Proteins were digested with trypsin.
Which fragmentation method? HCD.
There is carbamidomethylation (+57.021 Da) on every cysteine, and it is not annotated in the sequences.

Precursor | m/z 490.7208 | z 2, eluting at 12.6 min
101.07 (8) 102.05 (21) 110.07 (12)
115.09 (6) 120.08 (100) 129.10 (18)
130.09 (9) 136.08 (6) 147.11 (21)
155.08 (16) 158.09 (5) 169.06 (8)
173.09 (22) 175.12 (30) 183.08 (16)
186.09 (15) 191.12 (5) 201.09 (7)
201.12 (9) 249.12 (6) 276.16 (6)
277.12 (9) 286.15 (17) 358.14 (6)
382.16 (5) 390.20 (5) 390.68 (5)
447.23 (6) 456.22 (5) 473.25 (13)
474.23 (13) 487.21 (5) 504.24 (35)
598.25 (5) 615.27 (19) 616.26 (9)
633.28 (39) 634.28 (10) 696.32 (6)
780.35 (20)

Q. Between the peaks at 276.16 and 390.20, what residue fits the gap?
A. The gap equals 114.04 and corresponds to asparagine (N), which has a residue mass of 114.04.

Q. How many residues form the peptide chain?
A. Length: 8 residues.

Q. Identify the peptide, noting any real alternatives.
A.
1. EAFENNEK (0.99)

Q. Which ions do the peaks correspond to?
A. {"y(1)+": 147.11, "y(2)+": 276.16, "y(3)+": 390.20, "y(4)+": 504.24, "y(5)+": 633.28, "y(6)+": 780.35, "y(6)++": 390.68, "b(2)+": 201.09, "y(1)-H2O+": 129.10, "y(1)-NH3+": 130.09, "y(4)-NH3+": 487.21, "y(5)-H2O+": 615.27, "y(5)-NH3+": 616.26, "y(6)-NH3++": 382.16, "b(2)-H2O+": 183.08, "a(1)+": 102.05, "a(2)+": 173.09, "internal FE-CO": 249.12, "internal FE": 277.12, "internal ENN": 358.14, "imm F": 120.08}

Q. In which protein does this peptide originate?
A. Transmembrane gamma-carboxyglutamic acid protein 1 (PRRG1, O14668), residues 49 to 56.

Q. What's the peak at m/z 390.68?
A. That peak, m/z 390.68, is y(6)++: the last 6 residues (FENNEK), charge 2+.

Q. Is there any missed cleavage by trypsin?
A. No, none.

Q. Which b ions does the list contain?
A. b2.